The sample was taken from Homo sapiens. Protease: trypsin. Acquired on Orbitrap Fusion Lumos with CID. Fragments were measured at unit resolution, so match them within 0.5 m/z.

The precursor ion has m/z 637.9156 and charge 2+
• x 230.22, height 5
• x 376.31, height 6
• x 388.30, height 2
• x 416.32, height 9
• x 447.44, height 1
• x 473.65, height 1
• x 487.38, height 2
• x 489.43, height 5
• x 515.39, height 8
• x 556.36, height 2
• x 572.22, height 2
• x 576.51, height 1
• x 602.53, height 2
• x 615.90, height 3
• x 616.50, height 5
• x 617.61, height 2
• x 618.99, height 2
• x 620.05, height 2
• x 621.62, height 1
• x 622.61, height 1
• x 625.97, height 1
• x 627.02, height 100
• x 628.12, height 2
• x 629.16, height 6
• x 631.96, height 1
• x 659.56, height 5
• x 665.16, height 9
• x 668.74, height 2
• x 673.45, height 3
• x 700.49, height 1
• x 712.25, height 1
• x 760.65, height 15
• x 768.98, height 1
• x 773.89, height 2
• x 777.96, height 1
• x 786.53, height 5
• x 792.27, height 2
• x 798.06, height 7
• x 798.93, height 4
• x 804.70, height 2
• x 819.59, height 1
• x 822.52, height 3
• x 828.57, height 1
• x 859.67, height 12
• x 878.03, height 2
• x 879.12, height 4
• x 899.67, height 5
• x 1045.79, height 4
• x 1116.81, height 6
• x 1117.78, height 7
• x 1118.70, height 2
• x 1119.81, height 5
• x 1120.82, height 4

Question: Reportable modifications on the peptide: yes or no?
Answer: Yes, modified as follows: a TMT 6/10/11-plex tag on the N-terminus and a TMT 6/10/11-plex tag on K7.

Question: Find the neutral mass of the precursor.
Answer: From (m/z − 1.00728) × 2 we get 1273.817 Da.

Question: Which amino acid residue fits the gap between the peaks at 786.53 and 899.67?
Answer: The gap is 113.14, which matches leucine or isoleucine (L/I), residue mass 113.08.

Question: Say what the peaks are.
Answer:
| m/z | ion |
|---|---|
| 376.31 | y1 |
| 489.43 | y2 |
| 602.53 | y3 |
| 659.56 | y4 |
| 760.65 | y5 |
| 859.67 | y6 |
| 416.32 | b1 |
| 515.39 | b2 |
| 616.50 | b3 |
| 673.45 | b4 |
| 786.53 | b5 |
| 899.67 | b6 |
| 388.30 | a1 |
| 629.16 | parent-H2O++ |
| 617.61 | b3 iso1 |

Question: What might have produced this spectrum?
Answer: [TMT6plex]-WVTGLLK[TMT6plex]
Est. probability: 99%

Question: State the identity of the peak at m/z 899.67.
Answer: It is b6 at m/z 899.67: the first 6 residues (WVTGLL), charge 1+.

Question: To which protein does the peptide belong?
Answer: Up-regulator of cell proliferation (URGCP, Q8TCY9), residues 674 to 680.